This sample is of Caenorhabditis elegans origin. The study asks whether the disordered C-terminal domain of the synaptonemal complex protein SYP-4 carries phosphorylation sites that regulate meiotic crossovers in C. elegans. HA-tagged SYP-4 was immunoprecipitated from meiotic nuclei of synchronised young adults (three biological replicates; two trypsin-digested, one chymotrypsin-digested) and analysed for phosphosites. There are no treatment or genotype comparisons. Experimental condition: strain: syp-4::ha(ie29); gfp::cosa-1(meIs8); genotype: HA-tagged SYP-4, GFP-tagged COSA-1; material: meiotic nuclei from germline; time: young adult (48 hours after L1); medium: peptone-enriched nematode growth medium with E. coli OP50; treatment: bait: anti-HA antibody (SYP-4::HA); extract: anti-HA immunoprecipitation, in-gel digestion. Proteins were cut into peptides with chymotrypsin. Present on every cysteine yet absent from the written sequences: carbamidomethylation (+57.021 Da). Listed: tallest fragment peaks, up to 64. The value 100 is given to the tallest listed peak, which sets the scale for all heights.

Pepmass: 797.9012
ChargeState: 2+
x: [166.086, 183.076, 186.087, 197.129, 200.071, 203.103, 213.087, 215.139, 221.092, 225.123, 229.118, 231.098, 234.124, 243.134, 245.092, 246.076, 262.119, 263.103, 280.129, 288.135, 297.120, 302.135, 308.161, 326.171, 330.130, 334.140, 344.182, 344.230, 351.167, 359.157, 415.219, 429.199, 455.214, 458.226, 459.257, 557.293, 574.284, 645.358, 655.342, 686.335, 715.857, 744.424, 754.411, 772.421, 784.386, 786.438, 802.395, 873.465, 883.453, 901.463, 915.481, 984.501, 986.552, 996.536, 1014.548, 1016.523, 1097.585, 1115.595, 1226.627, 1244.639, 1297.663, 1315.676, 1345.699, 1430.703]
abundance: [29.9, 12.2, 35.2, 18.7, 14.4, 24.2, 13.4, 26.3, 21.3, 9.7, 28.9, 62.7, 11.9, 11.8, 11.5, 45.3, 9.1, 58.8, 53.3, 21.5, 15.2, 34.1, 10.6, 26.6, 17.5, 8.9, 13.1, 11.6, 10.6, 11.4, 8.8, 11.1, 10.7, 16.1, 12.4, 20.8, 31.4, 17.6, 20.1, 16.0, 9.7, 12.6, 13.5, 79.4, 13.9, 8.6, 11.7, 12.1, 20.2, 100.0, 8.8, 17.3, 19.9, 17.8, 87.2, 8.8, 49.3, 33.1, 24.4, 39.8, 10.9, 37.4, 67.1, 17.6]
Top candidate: SKKDDVVELTEANF [99%]
Mods: none
Elemental formula: C69H111N17O26
Calculated mass: 1593.7886 Da
Matched intensity: 75%
Source protein: Protein disulfide-isomerase A6 homolog (pdi-6, Q11067)
Organism: Caenorhabditis elegans
Stretches of unproven order: S1-K3
Ion assignments: 901.46 is b8 | 1014.55 is b9 | 772.42 is b7 | 231.10 is internal TE | 263.10 is y2-NH3 | 280.13 is y2 | 1097.59 is b10-H2O | 1244.64 is b11 | 1315.68 is b12 | 186.09 is internal AN | 302.14 is internal TEA | 1115.60 is b10 | 574.28 is b5 | 166.09 is y1 | 229.12 is internal VE | 326.17 is internal ELT-H2O | 215.14 is internal LT | 1226.63 is b11-H2O | 203.10 is internal TE-CO | 883.45 is b8-H2O | 655.34 is b6-H2O | 986.55 is a9 | 197.13 is internal LT-H2O | 996.54 is b9-H2O | 330.13 is internal DDV | 458.23 is internal KDDV | 754.41 is b7-H2O | 213.09 is internal TE-H2O | 344.18 is internal ELT | 744.42 is a7 | 459.26 is b4 | 873.47 is a8 | 243.13 is internal EL | 344.23 is b3 | 359.16 is internal KDD | 429.20 is internal DDVV | 1297.66 is b12-H2O | 351.17 is y3 | 225.12 is internal EL-H2O | 262.12 is y2-H2O | 334.14 is y3-NH3 | 415.22 is internal LTEA